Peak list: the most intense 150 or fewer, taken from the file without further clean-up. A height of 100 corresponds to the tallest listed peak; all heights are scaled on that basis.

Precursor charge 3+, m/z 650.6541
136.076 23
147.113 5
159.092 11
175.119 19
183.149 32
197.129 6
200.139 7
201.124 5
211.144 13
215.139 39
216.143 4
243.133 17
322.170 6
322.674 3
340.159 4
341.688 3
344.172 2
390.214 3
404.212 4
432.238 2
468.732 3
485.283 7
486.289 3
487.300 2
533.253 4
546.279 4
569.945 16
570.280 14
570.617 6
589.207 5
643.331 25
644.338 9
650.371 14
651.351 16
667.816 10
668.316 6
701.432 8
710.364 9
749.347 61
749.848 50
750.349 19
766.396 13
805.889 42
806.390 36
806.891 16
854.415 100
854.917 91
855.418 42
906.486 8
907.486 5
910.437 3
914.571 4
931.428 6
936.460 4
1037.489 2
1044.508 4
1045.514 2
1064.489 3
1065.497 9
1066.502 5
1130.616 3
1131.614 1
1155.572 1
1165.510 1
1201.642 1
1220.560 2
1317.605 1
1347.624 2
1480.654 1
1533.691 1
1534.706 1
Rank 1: LEPLYNRYEEPNAWR, 99%
Mods: none | Formula: C89H128N24O26 | Precursor error: -1.4 ppm | Matched intensity: 80% | Bond coverage: 9 of 14 | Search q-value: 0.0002 | Protein: ATP-dependent RNA helicase DHX8 (Dhx8, A2A4P0) | Position in protein: 1222-1236 | Species: Mus musculus | Neutral mass: 1948.940 Da
Ions assigned:
m/z 136.076: immonium Y
m/z 159.092: immonium W
m/z 175.119: y1
m/z 183.149: PL-28 internal
m/z 211.144: PL internal
m/z 215.139: a2
m/z 216.143: a2 isotope
m/z 243.133: b2
m/z 322.170: y5^2+
m/z 322.674: y5^2+ isotope
m/z 344.172: y2-17
m/z 432.238: y3
m/z 546.279: y4
m/z 569.945: y13^3+
m/z 570.280: y13^3+ isotope
m/z 570.617: y13^3+ 2nd isotope
m/z 643.331: y5
m/z 644.338: y5 isotope
m/z 667.816: y10^2+
m/z 668.316: y10^2+ isotope
m/z 749.347: y11^2+
m/z 749.848: y11^2+ isotope
m/z 750.349: y11^2+ 2nd isotope
m/z 805.889: y12^2+
m/z 806.390: y12^2+ isotope
m/z 806.891: y12^2+ 2nd isotope
m/z 854.415: y13^2+
m/z 854.917: y13^2+ isotope
m/z 855.418: y13^2+ 2nd isotope
m/z 1064.489: y8
m/z 1317.605: y10-17
m/z 1480.654: y11-17

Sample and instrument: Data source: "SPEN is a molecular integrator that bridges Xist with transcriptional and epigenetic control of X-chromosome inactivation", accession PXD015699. Species of origin: Mus musculus. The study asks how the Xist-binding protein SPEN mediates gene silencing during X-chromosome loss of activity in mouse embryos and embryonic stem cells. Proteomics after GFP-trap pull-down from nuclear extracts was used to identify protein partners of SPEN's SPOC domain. Conditions of this sample: material: nuclear extract; extract: GFP-trap immunoprecipitate. The proteins had been digested by trypsin. For these measurements the instrument was Q Exactive HF-X and fragmentation was done by HCD.